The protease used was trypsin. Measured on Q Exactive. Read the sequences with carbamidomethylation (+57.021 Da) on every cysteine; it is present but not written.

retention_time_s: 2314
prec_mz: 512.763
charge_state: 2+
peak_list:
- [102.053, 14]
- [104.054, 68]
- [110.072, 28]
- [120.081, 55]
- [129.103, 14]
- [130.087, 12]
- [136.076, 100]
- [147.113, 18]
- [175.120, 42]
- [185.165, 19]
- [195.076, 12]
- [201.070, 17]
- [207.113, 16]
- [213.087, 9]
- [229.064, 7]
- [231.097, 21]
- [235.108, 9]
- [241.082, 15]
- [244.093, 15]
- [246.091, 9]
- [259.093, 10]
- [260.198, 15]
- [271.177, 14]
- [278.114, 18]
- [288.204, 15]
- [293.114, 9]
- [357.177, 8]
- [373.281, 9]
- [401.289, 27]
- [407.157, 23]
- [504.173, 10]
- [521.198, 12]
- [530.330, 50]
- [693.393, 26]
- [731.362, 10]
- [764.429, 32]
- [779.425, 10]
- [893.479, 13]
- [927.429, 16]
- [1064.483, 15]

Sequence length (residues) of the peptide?
It has 8 residues.

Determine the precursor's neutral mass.
1023.511 Da, i.e. (m/z − 1.00728) × 2.

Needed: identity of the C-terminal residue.
Lysine, written K.

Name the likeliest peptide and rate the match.
MNYNEILK (prob. 0.99)

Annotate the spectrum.
136.076 -> imm(Y), 104.054 -> imm(M), 407.157 -> internal YNE, 147.113 -> y1, 260.198 -> y2, 129.103 -> y1-18, 893.479 -> y7, 521.198 -> internal NYNE, 130.087 -> y1-17, 779.425 -> y6, 246.091 -> b2, 373.281 -> y3, 357.177 -> internal NEI, 229.064 -> b2-17

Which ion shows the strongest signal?
m/z 136.076 = imm(Y); the immonium ion of tyrosine.